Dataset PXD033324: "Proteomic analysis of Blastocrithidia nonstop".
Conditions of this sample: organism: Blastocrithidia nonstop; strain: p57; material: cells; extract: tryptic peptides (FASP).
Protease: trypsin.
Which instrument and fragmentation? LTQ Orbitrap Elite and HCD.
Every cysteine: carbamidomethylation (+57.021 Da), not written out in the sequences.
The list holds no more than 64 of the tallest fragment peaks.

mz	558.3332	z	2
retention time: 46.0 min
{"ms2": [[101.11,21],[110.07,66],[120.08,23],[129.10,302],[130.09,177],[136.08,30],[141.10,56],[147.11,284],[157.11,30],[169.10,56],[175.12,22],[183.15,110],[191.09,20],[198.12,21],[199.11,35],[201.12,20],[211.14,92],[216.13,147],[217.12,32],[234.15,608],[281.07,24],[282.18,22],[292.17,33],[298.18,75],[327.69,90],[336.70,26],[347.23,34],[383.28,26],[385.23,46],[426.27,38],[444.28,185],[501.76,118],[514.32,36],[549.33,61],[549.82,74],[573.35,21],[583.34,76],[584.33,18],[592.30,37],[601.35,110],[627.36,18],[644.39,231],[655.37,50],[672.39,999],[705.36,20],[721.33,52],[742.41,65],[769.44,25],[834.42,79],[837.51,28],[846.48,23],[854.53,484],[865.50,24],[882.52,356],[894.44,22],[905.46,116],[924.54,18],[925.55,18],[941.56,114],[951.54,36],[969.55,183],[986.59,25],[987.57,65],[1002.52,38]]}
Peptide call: RILMSAPLSK [99%]
Calculated mass: 1114.6533 Da
Share of listed intensity explained: 84%
Backbone bonds with an ion: 8 of 9
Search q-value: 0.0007
Measured neutral mass: 1114.652 Da
Stretches of unproven order: R1-I2
Explained peaks: 101.11 -> Imm-K; 129.10 -> y1-H2O; 130.09 -> y1-NH3; 141.10 -> int AP-CO; 147.11 -> y1; 169.10 -> int AP; 183.15 -> int PL-CO; 201.12 -> int LS; 211.14 -> int PL; 216.13 -> y2-H2O; 217.12 -> y2-NH3; 234.15 -> y2; 282.18 -> int APL; 292.17 -> b5-H2O++; 298.18 -> int PLS; 327.69 -> b6-H2O++; 336.70 -> b6++; 347.23 -> y3; 383.28 -> b3; 385.23 -> b7++; 426.27 -> y4-H2O; 444.28 -> y4; 514.32 -> b4; 549.33 -> prec-H2O++; 549.82 -> prec-NH3++; 573.35 -> a5; 583.34 -> b5-H2O; 601.35 -> b5; 644.39 -> a6; 655.37 -> b6-NH3; 672.39 -> b6; 769.44 -> b7; 846.48 -> y8; 854.53 -> a8; 865.50 -> b8-NH3; 882.52 -> b8; 941.56 -> a9; 951.54 -> b9-H2O; 969.55 -> b9